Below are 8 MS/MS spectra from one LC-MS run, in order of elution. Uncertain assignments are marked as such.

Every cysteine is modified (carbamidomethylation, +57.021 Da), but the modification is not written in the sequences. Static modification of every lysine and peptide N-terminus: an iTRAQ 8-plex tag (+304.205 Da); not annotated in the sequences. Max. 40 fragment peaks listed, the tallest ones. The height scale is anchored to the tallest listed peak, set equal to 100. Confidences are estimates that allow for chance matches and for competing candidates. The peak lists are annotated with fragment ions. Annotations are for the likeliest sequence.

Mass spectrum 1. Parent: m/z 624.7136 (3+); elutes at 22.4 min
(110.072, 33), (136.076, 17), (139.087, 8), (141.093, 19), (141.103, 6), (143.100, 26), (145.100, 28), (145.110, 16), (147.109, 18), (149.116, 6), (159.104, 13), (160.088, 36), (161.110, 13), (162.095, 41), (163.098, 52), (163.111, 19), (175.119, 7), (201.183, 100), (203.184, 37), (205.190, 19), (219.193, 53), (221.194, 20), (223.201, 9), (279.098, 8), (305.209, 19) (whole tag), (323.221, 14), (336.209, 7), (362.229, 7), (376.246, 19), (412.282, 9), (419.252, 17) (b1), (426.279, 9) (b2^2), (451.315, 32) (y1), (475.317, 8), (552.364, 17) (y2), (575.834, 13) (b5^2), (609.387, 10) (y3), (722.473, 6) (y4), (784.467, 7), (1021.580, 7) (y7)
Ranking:
1. NKPSDLGTK [0.90]
Molecular formula: C61[13C]21H142N21[15N]3O24
Calculated monoisotopic mass: 1871.1244 Da
Source protein: Stress-induced-phosphoprotein 1 (STIP1, P31948)
Species: Homo sapiens

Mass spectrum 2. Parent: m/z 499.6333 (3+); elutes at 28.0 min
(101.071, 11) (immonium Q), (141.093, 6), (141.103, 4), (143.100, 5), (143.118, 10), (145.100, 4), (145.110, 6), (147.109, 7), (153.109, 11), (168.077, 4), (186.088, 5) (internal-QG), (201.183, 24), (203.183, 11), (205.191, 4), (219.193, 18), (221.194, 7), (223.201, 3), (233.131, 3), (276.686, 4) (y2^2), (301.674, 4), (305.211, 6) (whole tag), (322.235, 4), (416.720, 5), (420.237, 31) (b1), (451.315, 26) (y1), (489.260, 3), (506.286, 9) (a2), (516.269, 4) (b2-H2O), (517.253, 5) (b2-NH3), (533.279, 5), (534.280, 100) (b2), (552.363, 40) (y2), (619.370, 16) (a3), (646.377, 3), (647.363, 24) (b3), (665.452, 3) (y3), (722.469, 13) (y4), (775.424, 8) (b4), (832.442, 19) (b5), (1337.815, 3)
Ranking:
1. DNIQGITK [0.90]
Molecular formula: C51[13C]14H113N17[15N]2O20
Calculated monoisotopic mass: 1495.8820 Da

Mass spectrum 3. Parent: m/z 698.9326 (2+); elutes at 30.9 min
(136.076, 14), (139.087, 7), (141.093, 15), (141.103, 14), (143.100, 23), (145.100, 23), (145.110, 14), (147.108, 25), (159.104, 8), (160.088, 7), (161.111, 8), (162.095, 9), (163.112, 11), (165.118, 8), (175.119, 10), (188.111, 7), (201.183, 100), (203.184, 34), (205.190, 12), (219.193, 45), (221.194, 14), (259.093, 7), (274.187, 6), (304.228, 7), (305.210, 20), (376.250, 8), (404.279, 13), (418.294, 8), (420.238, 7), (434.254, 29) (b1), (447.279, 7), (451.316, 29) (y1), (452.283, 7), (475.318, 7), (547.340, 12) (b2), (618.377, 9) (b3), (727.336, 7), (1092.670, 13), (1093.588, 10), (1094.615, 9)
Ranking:
1. ELANTIK [0.90]
Molecular formula: C48[13C]14H109N15[15N]2O18
Calculated monoisotopic mass: 1395.8547 Da
Source protein: Protein S100-A12 (S100A12, P80511)
Species: Homo sapiens

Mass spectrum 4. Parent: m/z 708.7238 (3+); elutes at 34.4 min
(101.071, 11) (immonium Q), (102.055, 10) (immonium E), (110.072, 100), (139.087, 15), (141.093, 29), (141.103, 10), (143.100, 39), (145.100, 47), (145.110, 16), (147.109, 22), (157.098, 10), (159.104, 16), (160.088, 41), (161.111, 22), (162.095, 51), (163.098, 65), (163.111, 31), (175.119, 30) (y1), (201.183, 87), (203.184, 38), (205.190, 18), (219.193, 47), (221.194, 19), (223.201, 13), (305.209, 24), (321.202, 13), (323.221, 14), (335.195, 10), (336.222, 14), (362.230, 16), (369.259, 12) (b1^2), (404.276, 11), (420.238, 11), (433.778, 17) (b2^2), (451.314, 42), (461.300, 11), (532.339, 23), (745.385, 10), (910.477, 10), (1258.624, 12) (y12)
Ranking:
1. KEPMEALNTAQGAR [0.60]

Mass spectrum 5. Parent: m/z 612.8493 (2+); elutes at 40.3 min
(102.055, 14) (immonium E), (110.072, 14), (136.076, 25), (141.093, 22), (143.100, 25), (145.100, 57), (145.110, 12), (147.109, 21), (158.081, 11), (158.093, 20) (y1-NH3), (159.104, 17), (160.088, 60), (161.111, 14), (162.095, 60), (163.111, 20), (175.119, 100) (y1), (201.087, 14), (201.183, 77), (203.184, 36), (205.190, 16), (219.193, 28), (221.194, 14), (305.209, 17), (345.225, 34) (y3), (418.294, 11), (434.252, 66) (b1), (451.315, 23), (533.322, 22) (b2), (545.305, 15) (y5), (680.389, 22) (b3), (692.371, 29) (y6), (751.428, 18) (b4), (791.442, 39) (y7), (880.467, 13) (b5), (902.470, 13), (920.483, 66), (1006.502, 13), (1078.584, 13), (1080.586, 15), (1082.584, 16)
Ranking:
1. EVFAEAVR [0.99]
Molecular formula: C48[13C]7H89N14[15N]O16
Calculated monoisotopic mass: 1223.6817 Da
Source protein: Rho-related GTP-binding protein RhoG (RHOG, P84095)
Species: Homo sapiens

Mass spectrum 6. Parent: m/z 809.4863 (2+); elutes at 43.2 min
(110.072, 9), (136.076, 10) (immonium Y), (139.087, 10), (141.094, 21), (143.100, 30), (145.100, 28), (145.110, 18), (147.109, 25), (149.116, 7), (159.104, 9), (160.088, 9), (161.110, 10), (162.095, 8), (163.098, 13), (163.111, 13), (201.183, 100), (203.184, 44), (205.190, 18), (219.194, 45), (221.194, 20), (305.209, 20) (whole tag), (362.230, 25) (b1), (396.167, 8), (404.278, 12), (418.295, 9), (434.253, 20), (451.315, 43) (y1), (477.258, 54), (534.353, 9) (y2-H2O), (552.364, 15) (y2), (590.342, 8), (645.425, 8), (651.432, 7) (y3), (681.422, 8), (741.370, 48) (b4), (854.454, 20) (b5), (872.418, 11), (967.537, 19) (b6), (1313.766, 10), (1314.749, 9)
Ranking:
1. GTYDILVTK [0.99]
Molecular formula: C60[13C]14H124N16[15N]2O21
Calculated monoisotopic mass: 1616.9599 Da
Source protein: cAMP-dependent protein kinase type II-alpha regulatory subunit (PRKAR2A, P13861)
Species: Homo sapiens

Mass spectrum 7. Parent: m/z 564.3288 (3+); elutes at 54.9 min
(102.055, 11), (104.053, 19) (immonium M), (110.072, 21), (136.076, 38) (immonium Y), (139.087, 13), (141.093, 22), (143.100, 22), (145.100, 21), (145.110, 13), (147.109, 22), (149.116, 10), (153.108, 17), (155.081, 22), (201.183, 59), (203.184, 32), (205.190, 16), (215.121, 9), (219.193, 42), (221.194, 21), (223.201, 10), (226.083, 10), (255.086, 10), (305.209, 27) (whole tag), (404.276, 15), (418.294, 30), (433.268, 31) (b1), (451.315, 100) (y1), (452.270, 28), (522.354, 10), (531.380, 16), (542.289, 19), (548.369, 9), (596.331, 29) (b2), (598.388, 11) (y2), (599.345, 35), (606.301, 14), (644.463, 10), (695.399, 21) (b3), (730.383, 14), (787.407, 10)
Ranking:
1. QYVIPGMFK [0.98]
Molecular formula: C66[13C]14H127N17[15N]2O18S
Calculated monoisotopic mass: 1689.9738 Da
Source protein: Cytoplasmic aconitate hydratase (ACO1, P21399)
Species: Homo sapiens

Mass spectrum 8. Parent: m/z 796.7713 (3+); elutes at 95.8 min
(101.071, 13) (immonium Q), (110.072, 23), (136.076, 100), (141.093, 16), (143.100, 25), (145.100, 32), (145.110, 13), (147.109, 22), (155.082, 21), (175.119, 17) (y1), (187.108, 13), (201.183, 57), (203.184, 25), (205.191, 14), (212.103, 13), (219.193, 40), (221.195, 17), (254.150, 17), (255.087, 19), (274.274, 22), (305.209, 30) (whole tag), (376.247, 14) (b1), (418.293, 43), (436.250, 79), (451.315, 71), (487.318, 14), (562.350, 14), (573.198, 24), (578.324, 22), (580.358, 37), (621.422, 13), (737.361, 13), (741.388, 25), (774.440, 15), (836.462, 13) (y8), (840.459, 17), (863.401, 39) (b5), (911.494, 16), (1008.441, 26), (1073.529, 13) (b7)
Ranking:
1. AEDDQPLPGVLLSLSGGLFR [0.90]
Molecular formula: C100[13C]7H174N27[15N]O33
Calculated monoisotopic mass: 2387.3003 Da

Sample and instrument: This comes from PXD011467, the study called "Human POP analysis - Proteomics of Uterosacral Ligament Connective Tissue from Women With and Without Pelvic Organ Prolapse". The specimen is from Homo sapiens. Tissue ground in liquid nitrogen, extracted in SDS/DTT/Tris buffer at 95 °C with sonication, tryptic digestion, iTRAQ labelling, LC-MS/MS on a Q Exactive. Recorded for this sample: material: uterosacral ligament connective tissue. Protein cleavage by trypsin. Tandem mass spectra were obtained on Q Exactive.